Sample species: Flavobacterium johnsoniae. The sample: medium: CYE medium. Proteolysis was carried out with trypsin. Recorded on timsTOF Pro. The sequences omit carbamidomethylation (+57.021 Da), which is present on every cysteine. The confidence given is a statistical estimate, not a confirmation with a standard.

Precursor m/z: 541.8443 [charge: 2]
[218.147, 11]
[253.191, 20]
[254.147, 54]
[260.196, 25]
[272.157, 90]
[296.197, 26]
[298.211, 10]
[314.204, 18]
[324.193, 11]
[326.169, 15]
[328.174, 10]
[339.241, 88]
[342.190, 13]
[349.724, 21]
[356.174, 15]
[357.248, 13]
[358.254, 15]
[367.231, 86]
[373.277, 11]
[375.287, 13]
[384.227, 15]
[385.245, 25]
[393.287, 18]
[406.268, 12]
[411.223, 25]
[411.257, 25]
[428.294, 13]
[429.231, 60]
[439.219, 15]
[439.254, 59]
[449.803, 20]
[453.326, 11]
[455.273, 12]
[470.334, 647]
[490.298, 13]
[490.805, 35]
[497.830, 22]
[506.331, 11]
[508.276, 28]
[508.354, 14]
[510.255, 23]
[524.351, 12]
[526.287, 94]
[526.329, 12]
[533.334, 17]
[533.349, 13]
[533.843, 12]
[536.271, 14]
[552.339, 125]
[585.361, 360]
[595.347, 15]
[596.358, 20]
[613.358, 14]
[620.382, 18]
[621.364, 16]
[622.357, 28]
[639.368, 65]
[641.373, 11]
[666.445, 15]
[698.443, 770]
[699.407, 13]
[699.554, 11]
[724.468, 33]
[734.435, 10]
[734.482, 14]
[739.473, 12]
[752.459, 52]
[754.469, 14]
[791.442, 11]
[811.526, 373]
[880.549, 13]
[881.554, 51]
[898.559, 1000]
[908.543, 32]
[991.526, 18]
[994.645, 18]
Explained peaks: y2 +LK at 260.196; y3 +L at 373.277; y4 +P at 470.334; y5 +D at 585.361; y6 +I at 698.443; y6++ at 349.724; y7 +L at 811.526; y7++ at 406.268; y8 +S at 898.559; y9++ +L at 506.331; b3 +ALS at 272.157; b4 +L at 385.245; b6 +ID at 613.358; y8-H2O at 880.549; b3-H2O at 254.147; b4-H2O at 367.231; b6-H2O at 595.347; a4 at 357.248; precursor-NH3++ at 533.334; internal-LSL-H2O at 296.197; internal-LSL at 314.204; internal-IDP at 326.169; internal-SLID at 429.231; internal-LIDP at 439.254
Match: ALSLIDPLLK (very strong)
Mods: none; Elemental formula: C51H91N11O14; Error: -0.6 ppm; Matched intensity: 75%; Bond coverage: 8 of 9; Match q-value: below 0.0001; Protein's organism: Flavobacterium johnsoniae; Measured neutral mass: 1081.674 Da